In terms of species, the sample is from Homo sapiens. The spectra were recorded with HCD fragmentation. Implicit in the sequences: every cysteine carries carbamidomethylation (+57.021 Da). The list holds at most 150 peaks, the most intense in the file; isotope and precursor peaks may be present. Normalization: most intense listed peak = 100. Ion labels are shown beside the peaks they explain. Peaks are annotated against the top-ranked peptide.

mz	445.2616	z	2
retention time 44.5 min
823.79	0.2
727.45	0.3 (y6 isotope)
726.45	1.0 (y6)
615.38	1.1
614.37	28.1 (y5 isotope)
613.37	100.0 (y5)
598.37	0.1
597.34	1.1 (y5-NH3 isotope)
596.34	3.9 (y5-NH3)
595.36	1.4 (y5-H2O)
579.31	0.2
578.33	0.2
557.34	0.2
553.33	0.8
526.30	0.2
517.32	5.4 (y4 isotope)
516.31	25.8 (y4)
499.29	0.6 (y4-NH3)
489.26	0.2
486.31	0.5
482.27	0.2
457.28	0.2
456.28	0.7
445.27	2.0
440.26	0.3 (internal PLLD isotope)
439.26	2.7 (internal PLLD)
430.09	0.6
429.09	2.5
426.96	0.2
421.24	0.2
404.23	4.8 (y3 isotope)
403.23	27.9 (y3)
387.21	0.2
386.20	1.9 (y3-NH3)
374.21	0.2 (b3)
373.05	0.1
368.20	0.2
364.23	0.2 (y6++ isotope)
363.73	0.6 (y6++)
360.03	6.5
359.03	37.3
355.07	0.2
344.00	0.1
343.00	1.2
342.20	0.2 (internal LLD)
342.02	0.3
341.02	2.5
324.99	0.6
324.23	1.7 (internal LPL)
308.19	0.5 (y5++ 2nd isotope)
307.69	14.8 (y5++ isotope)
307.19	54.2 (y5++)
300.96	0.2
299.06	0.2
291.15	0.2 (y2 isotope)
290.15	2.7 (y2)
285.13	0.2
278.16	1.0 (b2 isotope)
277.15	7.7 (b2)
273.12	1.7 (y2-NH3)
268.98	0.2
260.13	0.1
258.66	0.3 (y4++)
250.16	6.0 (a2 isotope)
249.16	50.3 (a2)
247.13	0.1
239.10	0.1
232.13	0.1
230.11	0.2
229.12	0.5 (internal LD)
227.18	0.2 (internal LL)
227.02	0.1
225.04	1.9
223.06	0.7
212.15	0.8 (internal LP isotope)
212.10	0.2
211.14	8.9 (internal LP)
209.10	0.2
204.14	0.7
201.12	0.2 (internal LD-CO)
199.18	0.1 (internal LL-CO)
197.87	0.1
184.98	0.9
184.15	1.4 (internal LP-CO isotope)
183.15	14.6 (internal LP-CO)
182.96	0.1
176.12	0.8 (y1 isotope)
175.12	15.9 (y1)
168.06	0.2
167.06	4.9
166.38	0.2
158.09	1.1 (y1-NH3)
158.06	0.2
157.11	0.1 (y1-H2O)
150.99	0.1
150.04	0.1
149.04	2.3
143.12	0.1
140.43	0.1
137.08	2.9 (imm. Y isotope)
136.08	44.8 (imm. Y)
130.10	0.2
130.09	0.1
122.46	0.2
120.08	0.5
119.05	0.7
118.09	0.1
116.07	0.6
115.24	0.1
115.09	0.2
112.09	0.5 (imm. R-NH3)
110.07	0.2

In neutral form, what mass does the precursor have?
In daltons, 888.509, from (m/z − 1.00728) × 2.

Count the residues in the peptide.
7 residues in total.

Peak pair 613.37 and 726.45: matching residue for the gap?
Peak-to-peak difference 113.08; matches leucine or isoleucine (L/I), residue mass 113.08.

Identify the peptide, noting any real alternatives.
YLPLLDR
Reliability: 0.99
Alternatives: nothing close